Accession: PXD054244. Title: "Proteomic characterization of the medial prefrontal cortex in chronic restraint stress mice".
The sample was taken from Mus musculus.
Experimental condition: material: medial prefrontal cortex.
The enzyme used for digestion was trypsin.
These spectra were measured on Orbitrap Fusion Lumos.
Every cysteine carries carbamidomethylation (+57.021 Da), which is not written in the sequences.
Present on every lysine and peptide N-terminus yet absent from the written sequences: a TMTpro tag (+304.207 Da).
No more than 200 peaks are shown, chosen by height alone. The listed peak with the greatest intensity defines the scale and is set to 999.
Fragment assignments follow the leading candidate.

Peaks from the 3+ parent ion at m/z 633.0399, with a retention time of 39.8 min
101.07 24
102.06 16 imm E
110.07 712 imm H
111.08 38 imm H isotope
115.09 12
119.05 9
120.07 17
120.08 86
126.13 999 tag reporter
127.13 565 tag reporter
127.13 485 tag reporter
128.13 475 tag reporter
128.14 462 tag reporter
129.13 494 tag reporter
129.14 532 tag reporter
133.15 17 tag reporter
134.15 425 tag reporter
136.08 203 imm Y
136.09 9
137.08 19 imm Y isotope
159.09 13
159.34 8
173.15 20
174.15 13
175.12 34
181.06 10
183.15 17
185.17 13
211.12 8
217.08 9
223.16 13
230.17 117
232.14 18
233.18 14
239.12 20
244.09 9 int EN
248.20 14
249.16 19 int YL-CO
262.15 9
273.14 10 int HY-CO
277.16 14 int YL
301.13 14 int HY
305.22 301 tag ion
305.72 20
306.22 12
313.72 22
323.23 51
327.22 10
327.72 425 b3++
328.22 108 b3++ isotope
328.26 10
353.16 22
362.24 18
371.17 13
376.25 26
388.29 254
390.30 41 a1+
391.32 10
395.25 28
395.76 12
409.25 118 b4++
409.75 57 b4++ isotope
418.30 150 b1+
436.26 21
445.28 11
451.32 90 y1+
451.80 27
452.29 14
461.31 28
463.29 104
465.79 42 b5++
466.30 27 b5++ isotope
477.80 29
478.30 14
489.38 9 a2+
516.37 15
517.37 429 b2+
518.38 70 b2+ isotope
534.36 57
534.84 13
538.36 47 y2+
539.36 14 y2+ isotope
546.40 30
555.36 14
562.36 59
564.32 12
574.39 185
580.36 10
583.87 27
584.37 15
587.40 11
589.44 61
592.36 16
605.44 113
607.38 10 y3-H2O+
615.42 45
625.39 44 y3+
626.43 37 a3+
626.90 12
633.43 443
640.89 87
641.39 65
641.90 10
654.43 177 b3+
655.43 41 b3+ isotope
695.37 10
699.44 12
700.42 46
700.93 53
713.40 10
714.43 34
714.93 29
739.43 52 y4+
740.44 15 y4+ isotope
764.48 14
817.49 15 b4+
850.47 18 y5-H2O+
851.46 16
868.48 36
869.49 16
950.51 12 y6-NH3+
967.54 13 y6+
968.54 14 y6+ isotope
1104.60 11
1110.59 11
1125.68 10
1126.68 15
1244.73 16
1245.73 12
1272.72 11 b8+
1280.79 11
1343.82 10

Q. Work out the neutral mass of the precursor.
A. That works out to 1896.098 Da: (m/z − 1.00728) × 3.

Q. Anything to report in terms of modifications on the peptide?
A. None.

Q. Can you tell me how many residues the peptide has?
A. It has 11 residues.

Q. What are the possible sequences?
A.
- IVHYLVENSSK	99%

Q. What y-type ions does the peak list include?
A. y1, y2, y3, y4 and y6.

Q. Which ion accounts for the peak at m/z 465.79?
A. m/z 465.79 is due to b5++, that is, the first 5 residues (IVHYL), charge 2+.